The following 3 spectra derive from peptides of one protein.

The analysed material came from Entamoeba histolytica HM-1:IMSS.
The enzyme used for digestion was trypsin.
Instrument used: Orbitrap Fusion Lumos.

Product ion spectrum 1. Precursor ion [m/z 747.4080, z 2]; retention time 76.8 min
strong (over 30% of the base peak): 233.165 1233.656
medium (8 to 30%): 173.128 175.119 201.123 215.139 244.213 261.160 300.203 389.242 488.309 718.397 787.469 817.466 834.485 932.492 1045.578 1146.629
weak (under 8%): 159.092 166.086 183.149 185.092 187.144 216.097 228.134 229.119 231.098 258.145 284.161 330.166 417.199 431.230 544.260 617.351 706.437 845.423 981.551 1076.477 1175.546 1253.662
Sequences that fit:
1. FISTLDVTEVLEK (confidence 0.99)
Explained peaks: int(IS-CO) 173.128, int(TL-CO) 187.144, int(IS) 201.123, int(TL) 215.139, int(LD) 229.119, int(TE) 231.098, a2 233.165, y2-H2O 258.145, b2 261.160, int(TLD) 330.166, y3 389.242, int(STLD) 417.199, b4-H2O 431.230, y4 488.309, y5 617.351, y6 718.397, y7 817.466, y8 932.492, y9 1045.578, y10 1146.629, y11 1233.656

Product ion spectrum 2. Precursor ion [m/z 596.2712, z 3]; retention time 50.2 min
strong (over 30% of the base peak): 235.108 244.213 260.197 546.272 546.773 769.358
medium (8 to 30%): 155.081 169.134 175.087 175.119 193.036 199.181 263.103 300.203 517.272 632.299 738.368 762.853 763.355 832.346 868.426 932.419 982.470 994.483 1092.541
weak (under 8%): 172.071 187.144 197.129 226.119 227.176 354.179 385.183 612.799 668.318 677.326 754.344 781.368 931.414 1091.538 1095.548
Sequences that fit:
1. DFGNEELNVHDQVDR (confidence 0.99)
Explained peaks: int(GN) 172.071, y1 175.119, a2 235.108, b2 263.103, y6++ 385.183, y4 517.272, y10++ 612.799, y5 632.299, y11-H2O++ 668.318, y11++ 677.326, y13-NH3++ 754.344, y13++ 762.853, y13++ M+1 763.355, y6 769.358, y7 868.426, y8 982.470, y9 1095.548
Probably co-isolated: VPGAQFESDIK, 2+, precursor 595.81. Ions: b2 197.129, y2 260.197, y6 738.368, b9 931.414, y9 994.483, y10 1091.538

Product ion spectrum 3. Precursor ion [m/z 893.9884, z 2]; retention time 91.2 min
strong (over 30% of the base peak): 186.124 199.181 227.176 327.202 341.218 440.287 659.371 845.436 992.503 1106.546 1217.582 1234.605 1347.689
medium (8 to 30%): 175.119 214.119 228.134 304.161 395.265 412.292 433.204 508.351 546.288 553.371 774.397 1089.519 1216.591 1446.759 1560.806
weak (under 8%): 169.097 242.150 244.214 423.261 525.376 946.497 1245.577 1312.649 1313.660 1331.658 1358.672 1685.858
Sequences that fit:
1. LLNVLQNFADIIEER (confidence 0.99)
Explained peaks: y1 175.119, int(NV-CO) 186.124, a2 199.181, int(NV) 214.119, b2 227.176, int(LN) 228.134, int(LQ) 242.150, y2 304.161, int(LNV) 327.202, b3 341.218, a4 412.292, b4-NH3 423.261, y3 433.204, b4 440.287, a5 525.376, y4 546.288, b5 553.371, y5 659.371, y6 774.397, y7 845.436, y8 992.503, y9-NH3 1089.519, y9 1106.546, y10-H2O 1216.591, y10-NH3 1217.582, y10 1234.605, y11 1347.689, y12 1446.759, y13 1560.806

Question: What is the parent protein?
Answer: Serine/threonine-protein kinase TOR (EHI_169320, C4M249).